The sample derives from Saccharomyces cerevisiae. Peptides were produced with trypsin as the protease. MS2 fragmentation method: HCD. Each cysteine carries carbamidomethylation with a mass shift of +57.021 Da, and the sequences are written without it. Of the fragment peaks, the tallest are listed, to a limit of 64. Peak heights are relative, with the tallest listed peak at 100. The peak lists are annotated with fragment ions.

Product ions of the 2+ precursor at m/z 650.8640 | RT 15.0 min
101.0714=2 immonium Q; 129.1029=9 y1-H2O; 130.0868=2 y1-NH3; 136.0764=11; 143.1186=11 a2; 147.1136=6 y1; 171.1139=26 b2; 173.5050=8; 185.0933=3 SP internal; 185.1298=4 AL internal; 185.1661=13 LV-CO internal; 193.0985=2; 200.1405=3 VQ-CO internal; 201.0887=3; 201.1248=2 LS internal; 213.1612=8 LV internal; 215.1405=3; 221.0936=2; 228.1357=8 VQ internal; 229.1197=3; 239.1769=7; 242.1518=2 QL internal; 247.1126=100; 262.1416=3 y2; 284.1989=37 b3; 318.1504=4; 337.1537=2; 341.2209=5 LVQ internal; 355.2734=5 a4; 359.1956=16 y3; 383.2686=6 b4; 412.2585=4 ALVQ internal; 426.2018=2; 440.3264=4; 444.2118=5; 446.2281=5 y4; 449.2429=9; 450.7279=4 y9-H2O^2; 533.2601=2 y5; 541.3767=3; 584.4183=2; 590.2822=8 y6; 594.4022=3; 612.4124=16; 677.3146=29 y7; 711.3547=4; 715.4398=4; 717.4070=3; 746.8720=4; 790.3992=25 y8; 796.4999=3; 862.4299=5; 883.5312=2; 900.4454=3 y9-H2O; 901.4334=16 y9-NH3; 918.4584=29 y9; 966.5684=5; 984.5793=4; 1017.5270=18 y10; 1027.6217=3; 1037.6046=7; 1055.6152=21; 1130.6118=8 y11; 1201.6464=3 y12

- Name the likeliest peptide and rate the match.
  VALVQLSGSSPDK
Match confidence: almost certain, 99%

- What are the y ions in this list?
  y1, y2, y3, y4, y5, y6, y7, y8, y9, y10, y11 and y12.

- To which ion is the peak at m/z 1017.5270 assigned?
  The ion observed at m/z 1017.5270 is y10. It represents the last 10 residues (VQLSGSSPDK), charge 1+.